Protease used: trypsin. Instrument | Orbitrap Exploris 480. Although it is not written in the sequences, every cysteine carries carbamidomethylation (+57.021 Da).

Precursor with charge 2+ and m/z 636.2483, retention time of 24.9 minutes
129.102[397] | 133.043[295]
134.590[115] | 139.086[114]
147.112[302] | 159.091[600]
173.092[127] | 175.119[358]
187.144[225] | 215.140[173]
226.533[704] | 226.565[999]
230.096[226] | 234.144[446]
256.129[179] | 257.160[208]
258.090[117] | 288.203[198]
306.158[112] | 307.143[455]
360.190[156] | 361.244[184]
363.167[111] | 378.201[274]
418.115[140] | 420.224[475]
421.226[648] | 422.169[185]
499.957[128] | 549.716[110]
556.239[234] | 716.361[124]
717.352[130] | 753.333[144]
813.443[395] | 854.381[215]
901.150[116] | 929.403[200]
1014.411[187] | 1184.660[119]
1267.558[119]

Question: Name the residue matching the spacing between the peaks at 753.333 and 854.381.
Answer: The residue matching the gap of 101.048 is threonine (T), residue mass 101.048.

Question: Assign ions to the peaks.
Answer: [(147.112, "y_1"), (307.143, "y_2"), (422.169, "y_3"), (753.333, "y_6"), (854.381, "y_7"), (1014.411, "y_8"), (556.239, "y_9^2"), (258.090, "b_2"), (418.115, "b_3"), (129.102, "y_1-18"), (133.043, "a_1"), (230.096, "a_2")]

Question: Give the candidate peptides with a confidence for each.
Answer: CPCTSMIDCK
Confidence in the match: confident

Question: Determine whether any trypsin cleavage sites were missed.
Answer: No, none.

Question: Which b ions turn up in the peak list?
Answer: b2 and b3.

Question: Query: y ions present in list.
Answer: y1, y2, y3, y6, y7, y8 and y9.

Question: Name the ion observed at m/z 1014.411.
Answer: m/z 1014.411 is identified as y_8, representing the last 8 residues (CTSMIDCK), charge 1+.